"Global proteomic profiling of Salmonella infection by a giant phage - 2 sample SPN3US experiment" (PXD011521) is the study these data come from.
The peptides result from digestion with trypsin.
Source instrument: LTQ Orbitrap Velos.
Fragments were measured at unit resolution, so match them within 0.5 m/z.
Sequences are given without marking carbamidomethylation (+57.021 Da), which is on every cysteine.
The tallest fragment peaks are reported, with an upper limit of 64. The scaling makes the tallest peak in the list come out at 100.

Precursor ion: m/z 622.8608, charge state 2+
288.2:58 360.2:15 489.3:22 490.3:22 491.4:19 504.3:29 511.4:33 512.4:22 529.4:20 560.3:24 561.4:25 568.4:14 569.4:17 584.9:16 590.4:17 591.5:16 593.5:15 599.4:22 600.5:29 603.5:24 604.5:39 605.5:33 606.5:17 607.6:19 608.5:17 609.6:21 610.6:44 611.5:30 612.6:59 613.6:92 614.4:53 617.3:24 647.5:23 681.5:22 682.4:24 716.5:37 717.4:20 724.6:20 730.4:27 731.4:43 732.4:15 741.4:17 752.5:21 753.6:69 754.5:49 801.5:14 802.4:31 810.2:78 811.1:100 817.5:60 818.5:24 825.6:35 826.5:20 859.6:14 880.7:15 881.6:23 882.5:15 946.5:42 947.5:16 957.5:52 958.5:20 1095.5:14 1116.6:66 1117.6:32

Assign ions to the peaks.
288.2 (y2) | 504.3 (y4) | 617.3 (y5) | 716.5 (y6) | 817.5 (y7) | 946.5 (y8) | 1116.6 (y10) | 529.4 (b5) | 741.4 (b7) | 957.5 (b9) | 613.6 (precursor-H2O++) | 717.4 (y6 isotope) | 818.5 (y7 isotope) | 947.5 (y8 isotope) | 958.5 (b9 isotope) | 1117.6 (y10 isotope)

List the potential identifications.
KGIETVLSELR
Confidence in the match: 0.99

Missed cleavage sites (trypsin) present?
Count: 1. Location: after K1.

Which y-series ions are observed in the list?
y2, y4, y5, y6, y7, y8 and y10.